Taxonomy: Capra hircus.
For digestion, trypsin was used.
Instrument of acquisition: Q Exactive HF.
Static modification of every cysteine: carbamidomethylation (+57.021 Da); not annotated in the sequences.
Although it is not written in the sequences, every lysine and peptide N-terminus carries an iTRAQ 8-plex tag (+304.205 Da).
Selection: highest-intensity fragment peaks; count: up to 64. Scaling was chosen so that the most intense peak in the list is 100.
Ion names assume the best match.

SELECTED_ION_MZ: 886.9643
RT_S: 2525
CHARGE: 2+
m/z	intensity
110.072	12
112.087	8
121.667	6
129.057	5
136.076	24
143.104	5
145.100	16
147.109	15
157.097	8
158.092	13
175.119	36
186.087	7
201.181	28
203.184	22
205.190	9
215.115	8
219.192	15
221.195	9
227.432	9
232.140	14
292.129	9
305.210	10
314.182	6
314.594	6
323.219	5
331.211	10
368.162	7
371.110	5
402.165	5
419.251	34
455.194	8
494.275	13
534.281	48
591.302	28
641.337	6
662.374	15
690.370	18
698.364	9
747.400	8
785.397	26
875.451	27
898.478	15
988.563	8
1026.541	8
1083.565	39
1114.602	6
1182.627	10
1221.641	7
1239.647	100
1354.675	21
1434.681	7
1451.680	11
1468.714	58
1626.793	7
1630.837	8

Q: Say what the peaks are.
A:
y1: 175.119
y2: 232.140
y3: 331.211
y4: 494.275
y5: 641.337
y6: 698.364
y7: 785.397
y8: 898.478
y9: 1026.541
y10: 1083.565
y11: 1182.627
y12: 1239.647
y13: 1354.675
b1: 419.251
b2: 534.281
b3: 591.302
b4: 690.370
b5: 747.400
b6: 875.451
y1-NH3: 158.092
y2-NH3: 215.115
y3-NH3: 314.182
y12-H2O: 1221.641
a4: 662.374
internal GV: 157.097
internal GQ: 186.087
internal SGF: 292.129
internal GFY: 368.162
internal SGFY: 455.194
Imm-R-NH3: 112.087
Imm-Y: 136.076
cleaved tag: 305.210

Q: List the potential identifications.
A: NDGVGQISGFYVGR - 99%

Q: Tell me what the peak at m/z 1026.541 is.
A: m/z 1026.541 corresponds to y9, i.e. the last 9 residues (QISGFYVGR), charge 1+.

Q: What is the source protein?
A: Ferroptosis suppressor protein 1 (A0A8C2RJE5), residues 335 to 348 (other genes whose proteins hold it: 1).